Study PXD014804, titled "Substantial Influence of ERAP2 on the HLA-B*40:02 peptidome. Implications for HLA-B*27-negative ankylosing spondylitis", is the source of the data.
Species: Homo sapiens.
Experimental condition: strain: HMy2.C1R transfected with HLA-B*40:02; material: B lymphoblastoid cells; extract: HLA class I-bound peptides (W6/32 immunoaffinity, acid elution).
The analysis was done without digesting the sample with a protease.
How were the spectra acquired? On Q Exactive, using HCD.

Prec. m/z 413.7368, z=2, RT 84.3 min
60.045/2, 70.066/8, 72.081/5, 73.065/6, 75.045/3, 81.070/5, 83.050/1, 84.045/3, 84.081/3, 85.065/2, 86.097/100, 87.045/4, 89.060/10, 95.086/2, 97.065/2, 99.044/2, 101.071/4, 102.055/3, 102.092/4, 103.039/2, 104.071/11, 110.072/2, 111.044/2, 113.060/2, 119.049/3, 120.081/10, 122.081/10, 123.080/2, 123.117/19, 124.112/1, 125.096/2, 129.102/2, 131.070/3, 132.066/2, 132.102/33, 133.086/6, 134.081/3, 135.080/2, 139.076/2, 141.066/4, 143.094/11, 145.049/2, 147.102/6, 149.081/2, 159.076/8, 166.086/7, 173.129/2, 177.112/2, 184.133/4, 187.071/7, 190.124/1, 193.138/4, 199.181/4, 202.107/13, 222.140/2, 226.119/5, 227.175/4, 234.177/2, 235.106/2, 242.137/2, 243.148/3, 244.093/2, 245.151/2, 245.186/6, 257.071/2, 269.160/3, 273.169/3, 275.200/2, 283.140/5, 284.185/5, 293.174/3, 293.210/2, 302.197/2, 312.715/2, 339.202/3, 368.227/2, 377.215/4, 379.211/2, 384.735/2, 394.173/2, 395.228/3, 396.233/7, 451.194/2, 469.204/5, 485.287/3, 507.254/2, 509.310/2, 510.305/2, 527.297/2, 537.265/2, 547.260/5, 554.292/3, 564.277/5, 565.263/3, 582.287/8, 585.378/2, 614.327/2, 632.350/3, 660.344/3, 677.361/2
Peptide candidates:
  GEGPQLLL (95%)
Mods: none
Precursor mass error: -0.7 ppm
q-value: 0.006
Protein: Large proline-rich protein BAG6 (BAG6, P46379)
Protein's organism: Homo sapiens
Measured neutral mass: 825.459 Da
Annotated peaks:
86.10,immonium L/I
132.10,y1
70.07,immonium P
582.29,b6
159.08,a2
187.07,b2
245.19,y2
283.14,int(GPQ)
564.28,b6-H2O
469.20,b5
101.07,immonium Q
227.18,y2-H2O
102.06,immonium E
565.26,b6-NH3
84.05,immonium E-H2O
339.20,int(PQL)
554.29,a6
451.19,b5-H2O
677.36,b7-H2O
244.09,b3